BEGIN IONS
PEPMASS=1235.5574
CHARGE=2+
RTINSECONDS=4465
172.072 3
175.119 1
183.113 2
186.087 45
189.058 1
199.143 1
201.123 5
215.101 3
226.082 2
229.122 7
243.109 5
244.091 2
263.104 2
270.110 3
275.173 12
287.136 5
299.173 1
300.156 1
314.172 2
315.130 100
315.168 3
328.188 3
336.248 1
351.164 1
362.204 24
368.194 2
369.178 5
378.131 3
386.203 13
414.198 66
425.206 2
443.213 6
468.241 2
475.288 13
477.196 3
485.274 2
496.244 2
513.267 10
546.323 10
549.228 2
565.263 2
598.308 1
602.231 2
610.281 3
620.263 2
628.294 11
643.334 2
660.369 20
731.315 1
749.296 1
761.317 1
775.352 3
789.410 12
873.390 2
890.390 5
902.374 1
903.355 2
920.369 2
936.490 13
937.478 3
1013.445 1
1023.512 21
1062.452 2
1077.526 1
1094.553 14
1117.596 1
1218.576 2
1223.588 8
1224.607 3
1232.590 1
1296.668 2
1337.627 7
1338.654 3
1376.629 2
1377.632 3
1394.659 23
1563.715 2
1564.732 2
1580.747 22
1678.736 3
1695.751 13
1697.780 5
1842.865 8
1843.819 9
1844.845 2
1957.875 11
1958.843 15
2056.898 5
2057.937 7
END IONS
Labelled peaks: y3 (275.173), y4 (362.204), y5 (475.288), y6 (546.323), y7 (660.369), y8 (789.410), y9 (936.490), y10 (1023.512), y11 (1094.553), y12 (1223.588), y13 (1337.627), y14 (1394.659), y15 (1580.747), y16 (1695.751), y18 (1957.875), y19 (2056.898), b2 (186.087), b3 (315.130), b4 (414.198), b5 (513.267), b6 (628.294), b7 (775.352), b8 (890.390), y2-17 (201.123), y7-17 (643.334), y11-17 (1077.526), y14-18 (1376.629), y14-17 (1377.632), y15-17 (1563.715), y16-17 (1678.736), b6-18 (610.281), a3 (287.136), a4 (386.203), a5 (485.274), int(GN) (172.072), int(VV) (199.143), int(VD) (215.101), int(NE-18) (226.082), int(NE) (244.091), int(DF) (263.104), int(NAL) (299.173), int(AEV) (300.156), int(VVD) (314.172), int(EVV) (328.188), int(DFD) (378.131), int(EVVD) (443.213), int(VDFD) (477.196), y15-17 M+1 (1564.732)
Candidates:
1. (cam)-GAEVVDFDWGNEASFENALSGAK	medium
Precursor neutral mass: 2469.100 Da

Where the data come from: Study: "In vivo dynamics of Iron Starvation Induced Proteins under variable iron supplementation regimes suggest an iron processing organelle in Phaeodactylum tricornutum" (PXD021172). In terms of species, the sample is from Phaeodactylum tricornutum. Conditions of this sample: material: cells. Enzyme used for proteolysis: trypsin. Tandem mass spectra were obtained on Q Exactive Plus.